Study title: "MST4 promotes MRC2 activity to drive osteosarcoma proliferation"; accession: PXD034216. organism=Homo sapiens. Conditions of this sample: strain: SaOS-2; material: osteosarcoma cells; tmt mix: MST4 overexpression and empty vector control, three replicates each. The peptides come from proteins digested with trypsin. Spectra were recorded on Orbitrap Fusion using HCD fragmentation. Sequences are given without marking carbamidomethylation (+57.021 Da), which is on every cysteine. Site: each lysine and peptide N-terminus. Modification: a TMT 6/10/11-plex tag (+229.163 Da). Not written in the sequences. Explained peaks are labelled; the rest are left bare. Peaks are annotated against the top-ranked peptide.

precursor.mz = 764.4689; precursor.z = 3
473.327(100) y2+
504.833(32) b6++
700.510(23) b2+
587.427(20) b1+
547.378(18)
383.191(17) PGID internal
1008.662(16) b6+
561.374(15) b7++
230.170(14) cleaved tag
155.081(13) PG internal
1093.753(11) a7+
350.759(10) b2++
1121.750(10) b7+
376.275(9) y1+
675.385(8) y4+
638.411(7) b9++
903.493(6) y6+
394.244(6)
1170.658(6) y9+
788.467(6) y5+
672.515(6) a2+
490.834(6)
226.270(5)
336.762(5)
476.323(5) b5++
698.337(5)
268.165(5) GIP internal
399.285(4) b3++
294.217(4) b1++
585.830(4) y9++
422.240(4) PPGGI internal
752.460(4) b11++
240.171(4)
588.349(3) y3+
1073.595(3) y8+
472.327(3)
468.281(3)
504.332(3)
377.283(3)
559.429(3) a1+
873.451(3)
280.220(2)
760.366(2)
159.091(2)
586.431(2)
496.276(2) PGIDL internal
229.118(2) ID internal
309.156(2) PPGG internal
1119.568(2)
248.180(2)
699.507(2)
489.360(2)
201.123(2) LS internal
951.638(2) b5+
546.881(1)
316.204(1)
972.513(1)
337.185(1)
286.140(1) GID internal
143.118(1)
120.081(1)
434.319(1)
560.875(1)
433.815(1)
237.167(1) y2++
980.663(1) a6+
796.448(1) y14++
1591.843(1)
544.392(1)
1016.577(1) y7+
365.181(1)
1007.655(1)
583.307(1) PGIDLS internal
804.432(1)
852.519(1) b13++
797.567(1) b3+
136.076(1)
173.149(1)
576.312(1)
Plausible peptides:
* KLPPGGIPGIDLSDPK, probability 0.80
* KLPPGGLPGIDLSDPK, probability 0.15
Precursor neutral mass: 2290.385 Da